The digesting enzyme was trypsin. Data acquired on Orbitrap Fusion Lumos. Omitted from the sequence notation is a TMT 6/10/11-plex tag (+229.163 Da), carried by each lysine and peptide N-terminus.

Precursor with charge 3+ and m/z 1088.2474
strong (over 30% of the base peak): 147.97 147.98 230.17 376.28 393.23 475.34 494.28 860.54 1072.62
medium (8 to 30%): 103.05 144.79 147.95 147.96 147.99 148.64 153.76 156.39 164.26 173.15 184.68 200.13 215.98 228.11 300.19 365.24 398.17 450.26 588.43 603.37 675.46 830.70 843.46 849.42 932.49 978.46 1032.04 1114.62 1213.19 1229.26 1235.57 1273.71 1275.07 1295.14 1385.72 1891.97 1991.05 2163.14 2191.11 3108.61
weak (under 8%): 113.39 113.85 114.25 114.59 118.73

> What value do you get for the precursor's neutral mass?
3261.720 Da, from (m/z − 1.00728) × 3.

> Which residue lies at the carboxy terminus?
Lysine, K.

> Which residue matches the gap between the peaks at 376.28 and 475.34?
Gap: 99.06 | Match: valine (V) | Residue mass: 99.07

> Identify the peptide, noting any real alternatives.
1) YTPEEEQELGKEVAEPDGQSLVK, firm

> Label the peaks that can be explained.
230.17 = tag ion, 1072.62 = y8, 860.54 = y6, 376.28 = y1, 393.23 = b1, 494.28 = b2, 475.34 = y2, 675.46 = y4, 2191.11 = b15, 365.24 = a1, 1891.97 = b12, 849.42 = b5, 1991.05 = b13, 588.43 = y3, 978.46 = b6, 1235.57 = b8, 398.17 = PDGQ internal

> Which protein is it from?
ITPR interacting domain containing 2 (ITPRID2, A0A8C0TE66), residues 1329 to 1351 (other genes whose proteins hold it: 3).